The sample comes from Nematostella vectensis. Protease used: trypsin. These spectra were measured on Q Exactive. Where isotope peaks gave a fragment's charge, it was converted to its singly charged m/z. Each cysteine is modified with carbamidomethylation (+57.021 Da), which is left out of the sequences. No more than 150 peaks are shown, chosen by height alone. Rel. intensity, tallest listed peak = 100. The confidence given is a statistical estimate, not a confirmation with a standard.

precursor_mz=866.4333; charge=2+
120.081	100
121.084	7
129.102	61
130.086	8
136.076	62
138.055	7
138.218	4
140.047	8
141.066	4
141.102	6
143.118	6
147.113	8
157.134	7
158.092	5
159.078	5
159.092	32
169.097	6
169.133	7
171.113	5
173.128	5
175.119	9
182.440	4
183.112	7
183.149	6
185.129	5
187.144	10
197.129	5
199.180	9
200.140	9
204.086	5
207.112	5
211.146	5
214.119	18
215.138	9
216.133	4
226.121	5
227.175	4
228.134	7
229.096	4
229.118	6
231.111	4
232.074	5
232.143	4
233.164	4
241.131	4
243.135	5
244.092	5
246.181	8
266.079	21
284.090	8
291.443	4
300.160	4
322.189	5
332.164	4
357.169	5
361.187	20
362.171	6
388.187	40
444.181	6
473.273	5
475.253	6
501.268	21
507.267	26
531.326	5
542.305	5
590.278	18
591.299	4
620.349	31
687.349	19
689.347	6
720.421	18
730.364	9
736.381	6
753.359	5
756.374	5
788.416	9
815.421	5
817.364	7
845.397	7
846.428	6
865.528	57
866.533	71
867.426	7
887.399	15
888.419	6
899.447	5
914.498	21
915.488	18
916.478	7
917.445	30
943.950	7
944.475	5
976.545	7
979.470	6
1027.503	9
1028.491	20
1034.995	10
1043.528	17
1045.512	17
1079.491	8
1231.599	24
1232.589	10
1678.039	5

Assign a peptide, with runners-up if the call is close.
(pyro)-QYIIWQEVVDNDVK, confident

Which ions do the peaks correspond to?
imm. Y 136.08
y1-H2O 129.10
b3 388.19
imm. W 159.09
y8 917.45
y10 1231.60
b4 501.27
y9-NH3 1028.49
b5 687.35
y5 590.28
b8 1043.53
y9 1045.51
y7 788.42
y9-H2O 1027.50
y2 246.18
y1 147.11
y1-NH3 130.09
y4 475.25
y6 689.35
y8-H2O 899.45
b6 815.42
a4 473.27